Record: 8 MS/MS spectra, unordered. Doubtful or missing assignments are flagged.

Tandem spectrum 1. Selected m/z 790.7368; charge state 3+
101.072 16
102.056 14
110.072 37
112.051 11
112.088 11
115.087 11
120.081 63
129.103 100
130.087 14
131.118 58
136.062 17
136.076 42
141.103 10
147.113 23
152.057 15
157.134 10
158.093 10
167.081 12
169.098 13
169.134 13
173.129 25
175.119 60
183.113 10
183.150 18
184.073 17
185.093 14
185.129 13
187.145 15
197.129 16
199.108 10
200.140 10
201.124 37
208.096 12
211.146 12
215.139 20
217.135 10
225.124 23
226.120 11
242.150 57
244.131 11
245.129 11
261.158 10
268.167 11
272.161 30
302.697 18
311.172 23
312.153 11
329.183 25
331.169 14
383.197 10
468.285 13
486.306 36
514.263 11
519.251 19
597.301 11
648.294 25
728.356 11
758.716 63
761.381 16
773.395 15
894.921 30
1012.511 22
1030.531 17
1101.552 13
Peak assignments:
y1: 175.119
y4: 519.251
y5: 648.294
y6: 761.381
b2: 242.150
b3: 329.183
y1-17: 158.093
y10-98: 1101.552
y18-17^2: 1012.511
b2-17: 225.124
b3-18: 311.172
b3-17: 312.153
internal-SLA: 272.161
Imm-Q: 101.072
Imm-E: 102.056
Imm-R-17: 112.088
Peptide: LQSLALTLSDKASS(ph)LIETNER picked at isotope +1
How sure: about even, 60%
Lower-ranked matches: LQSLALTLSDKAS(ph)SLIETNER picked at isotope +1 [less likely, 30%]

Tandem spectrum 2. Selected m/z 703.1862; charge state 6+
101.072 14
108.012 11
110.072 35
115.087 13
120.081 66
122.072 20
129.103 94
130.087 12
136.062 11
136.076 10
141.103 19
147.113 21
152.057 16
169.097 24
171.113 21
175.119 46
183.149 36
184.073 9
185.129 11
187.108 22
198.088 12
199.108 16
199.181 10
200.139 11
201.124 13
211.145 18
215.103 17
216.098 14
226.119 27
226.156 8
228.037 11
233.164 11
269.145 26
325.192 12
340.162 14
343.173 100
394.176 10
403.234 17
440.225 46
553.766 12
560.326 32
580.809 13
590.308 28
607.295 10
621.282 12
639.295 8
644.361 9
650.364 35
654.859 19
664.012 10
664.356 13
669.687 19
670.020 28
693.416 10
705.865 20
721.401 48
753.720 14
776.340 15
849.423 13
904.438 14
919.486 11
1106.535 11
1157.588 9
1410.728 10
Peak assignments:
y1: 175.119
y3: 403.234
y6: 776.340
y7: 904.438
b3: 343.173
b4: 440.225
b5^2: 269.145
b6: 650.364
b7: 721.401
y10-98: 1157.588
y13-98: 1410.728
y13-98^2: 705.865
internal-PQN: 340.162
Imm-Q: 101.072
Imm-H: 110.072
Peptide: RADPPIAPTPQNTPLNTAPISSHAQQPGVAS(ph)IKEEDLDR picked at isotope +2
How sure: highly likely, 85%

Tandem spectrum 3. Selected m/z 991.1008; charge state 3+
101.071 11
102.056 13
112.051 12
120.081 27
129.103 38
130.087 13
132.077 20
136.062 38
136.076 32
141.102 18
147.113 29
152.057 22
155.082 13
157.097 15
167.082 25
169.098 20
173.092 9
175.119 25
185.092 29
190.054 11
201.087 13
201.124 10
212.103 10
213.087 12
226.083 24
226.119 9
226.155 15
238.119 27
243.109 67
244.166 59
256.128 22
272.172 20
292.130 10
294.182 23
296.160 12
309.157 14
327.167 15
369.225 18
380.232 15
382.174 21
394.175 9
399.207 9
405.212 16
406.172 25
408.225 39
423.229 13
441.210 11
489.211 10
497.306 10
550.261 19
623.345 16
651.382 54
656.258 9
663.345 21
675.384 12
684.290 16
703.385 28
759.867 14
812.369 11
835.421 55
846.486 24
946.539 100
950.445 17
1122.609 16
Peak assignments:
y1: 147.113
y2: 294.182
y3: 423.229
y5: 623.345
y7: 835.421
y8: 950.445
y14^2: 759.867
y1-18: 129.103
y1-17: 130.087
y3-18: 405.212
a1: 102.056
Imm-Q: 101.071
Imm-F: 120.081
Peptide: EDS(ph)ATTSPGSASPALPSAANQDPDSIEFK picked at isotope +1
How sure: less likely, 30%
Lower-ranked matches: EDSATTS(ph)PGSASPALPSAANQDPDSIEFK picked at isotope +1 [less likely, 20%]; EDSAT(ph)TSPGSASPALPSAANQDPDSIEFK picked at isotope +1 [less likely, 15%]; EDSATTSPGSAS(ph)PALPSAANQDPDSIEFK picked at isotope +1 [less likely, 10%]

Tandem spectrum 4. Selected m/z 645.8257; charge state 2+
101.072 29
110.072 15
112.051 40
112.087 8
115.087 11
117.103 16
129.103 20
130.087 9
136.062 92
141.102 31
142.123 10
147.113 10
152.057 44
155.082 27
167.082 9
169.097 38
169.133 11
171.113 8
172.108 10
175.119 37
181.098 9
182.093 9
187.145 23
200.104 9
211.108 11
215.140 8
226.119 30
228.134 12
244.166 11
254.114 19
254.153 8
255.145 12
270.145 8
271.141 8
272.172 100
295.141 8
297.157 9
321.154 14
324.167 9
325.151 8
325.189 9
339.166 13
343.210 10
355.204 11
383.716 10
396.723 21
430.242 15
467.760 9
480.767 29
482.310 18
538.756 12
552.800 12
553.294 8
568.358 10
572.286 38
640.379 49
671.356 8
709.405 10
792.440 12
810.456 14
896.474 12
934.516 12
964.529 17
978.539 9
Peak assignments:
y1: 175.119
y2: 272.172
y3: 343.210
y4: 430.242
y6: 640.379
y10^2: 538.756
b2: 215.140
y2-17: 255.145
y7-98: 709.405
y7-98^2: 355.204
y8-98: 810.456
y10-98: 978.539
b6-98: 553.294
a2: 187.145
internal-TPA: 270.145
Imm-R-17: 112.087
Peptide: LTPATS(ph)PLSAPR
How sure: almost certain, 98%
Error: -0.9 ppm

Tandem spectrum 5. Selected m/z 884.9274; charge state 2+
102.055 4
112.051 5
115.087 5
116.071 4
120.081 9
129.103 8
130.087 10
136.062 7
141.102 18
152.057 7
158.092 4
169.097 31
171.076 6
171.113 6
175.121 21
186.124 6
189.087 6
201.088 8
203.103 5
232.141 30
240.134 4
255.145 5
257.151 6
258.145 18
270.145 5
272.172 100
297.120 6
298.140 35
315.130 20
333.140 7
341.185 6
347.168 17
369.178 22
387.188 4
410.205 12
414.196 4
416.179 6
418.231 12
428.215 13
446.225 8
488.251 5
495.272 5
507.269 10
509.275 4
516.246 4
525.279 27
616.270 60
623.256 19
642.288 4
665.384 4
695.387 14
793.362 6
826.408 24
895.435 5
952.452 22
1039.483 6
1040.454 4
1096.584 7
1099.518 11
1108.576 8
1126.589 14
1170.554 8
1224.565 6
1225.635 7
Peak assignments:
y1: 175.121
y2: 272.172
y5: 623.256
y7: 793.362
y12: 1224.565
b2: 189.087
b4: 333.140
b5: 446.225
y1-17: 158.092
y2-17: 255.145
y5-98: 525.279
y7-98: 695.387
y12-98: 1126.589
b2-18: 171.076
b4-18: 315.130
b5-18: 428.215
b14-18: 1225.635
a5: 418.231
internal-SGL-18: 240.134
internal-SGL: 258.145
Peptide: STSGLVSSGTVGLPSS(ph)PR
How sure: highly likely, 85%
Error: -0.1 ppm

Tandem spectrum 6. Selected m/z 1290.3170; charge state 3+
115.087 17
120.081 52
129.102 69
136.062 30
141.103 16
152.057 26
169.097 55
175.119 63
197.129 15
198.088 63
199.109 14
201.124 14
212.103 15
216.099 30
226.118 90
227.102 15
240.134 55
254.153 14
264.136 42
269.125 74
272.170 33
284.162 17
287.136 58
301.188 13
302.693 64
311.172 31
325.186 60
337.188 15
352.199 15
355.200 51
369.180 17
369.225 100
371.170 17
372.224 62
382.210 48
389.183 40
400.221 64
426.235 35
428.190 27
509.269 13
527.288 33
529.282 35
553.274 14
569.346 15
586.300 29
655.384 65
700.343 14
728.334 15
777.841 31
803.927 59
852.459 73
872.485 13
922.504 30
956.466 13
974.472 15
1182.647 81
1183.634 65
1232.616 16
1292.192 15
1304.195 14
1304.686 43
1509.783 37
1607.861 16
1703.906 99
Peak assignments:
y1: 175.119
y2: 272.170
y3: 369.225
y5: 569.346
y8: 872.485
y12: 1182.647
y15: 1509.783
y16^2: 803.927
y17: 1703.906
y17^2: 852.459
b3: 216.099
b4: 287.136
b5: 400.221
b12: 974.472
y3-17: 352.199
b3-18: 198.088
b4-18: 269.125
b5-18: 382.210
b6-18: 529.282
b7-18: 586.300
b9-18: 700.343
b12-18: 956.466
a5: 372.224
internal-PA-28: 141.103
internal-PA: 169.097
internal-PT: 199.109
internal-VT: 201.124
internal-PQ: 226.118
internal-EP: 227.102
internal-PAA: 240.134
internal-PAAA: 311.172
internal-PQV: 325.186
internal-EPAA: 369.180
internal-PQVT: 426.235
Imm-F: 120.081
Peptide: AGSALFGGGANAGLPQVTTKPTS(ph)PPPTEPAAATTTSLPPR picked at isotope +2
How sure: about even, 45%
Lower-ranked matches: AGSALFGGGANAGLPQVT(ph)TKPTSPPPTEPAAATTTSLPPR picked at isotope +2 [less likely, 20%]; AGSALFGGGANAGLPQVTT(ph)KPTSPPPTEPAAATTTSLPPR picked at isotope +2 [less likely, 20%]

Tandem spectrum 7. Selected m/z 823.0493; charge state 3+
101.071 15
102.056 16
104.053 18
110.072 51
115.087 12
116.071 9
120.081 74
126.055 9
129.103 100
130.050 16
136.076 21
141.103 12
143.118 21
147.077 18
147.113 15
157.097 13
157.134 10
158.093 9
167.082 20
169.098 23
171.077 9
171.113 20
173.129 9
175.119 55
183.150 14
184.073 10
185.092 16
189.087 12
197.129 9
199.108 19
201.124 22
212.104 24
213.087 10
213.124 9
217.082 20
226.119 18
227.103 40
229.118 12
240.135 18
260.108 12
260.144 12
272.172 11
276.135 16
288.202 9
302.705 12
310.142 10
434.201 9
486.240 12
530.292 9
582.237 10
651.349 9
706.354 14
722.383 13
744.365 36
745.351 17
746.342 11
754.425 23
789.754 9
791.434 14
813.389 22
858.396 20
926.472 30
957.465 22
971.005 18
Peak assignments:
y1: 175.119
y4: 434.201
y7: 744.365
b2: 260.108
b7: 858.396
b8: 957.465
y1-17: 158.093
y8-98: 813.389
y9-98: 926.472
y13-98^2: 706.354
y13-18^2: 746.342
internal-PEMK: 486.240
Imm-E: 102.056
Imm-M: 104.053
Imm-H: 110.072
Imm-Y: 136.076
Peptide: VC(cam)ANHYIVPEMKLS(ph)PNVGSDR picked at isotope +1
How sure: about even, 60%

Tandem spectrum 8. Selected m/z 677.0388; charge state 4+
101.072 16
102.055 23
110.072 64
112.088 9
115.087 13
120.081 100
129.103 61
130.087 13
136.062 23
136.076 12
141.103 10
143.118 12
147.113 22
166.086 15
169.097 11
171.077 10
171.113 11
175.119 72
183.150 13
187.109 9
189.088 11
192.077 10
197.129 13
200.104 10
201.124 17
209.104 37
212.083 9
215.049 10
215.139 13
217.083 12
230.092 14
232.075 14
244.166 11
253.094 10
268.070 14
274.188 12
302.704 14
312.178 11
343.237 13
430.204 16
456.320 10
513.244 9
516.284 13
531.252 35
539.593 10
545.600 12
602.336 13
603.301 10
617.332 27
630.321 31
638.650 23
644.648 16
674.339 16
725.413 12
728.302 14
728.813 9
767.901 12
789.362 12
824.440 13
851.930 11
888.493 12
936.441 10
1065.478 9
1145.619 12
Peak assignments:
y1: 175.119
y2: 312.178
y5: 603.301
y6: 674.339
y7: 789.362
y8: 936.441
y9: 1065.478
b4: 430.204
b5: 531.252
b6: 630.321
b5-18: 513.244
Imm-E: 102.055
Imm-H: 110.072
Imm-R-17: 112.088
Imm-F: 120.081
Peptide: ARSDTVTSS(ph)EVSSDHEFDASGFHR picked at isotope +1
How sure: less likely, 25%
Lower-ranked matches: ARSDTVTS(ph)SEVSSDHEFDASGFHR picked at isotope +1 [less likely, 20%]; ARSDTVTSSEVS(ph)SDHEFDASGFHR picked at isotope +1 [less likely, 20%]; ARSDTVTSSEVSS(ph)DHEFDASGFHR picked at isotope +1 [less likely, 15%]

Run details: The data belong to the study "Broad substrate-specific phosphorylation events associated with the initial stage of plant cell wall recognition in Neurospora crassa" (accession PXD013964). Biological source: Neurospora crassa. For digestion, trypsin was used. Instrument for these spectra: Q Exactive.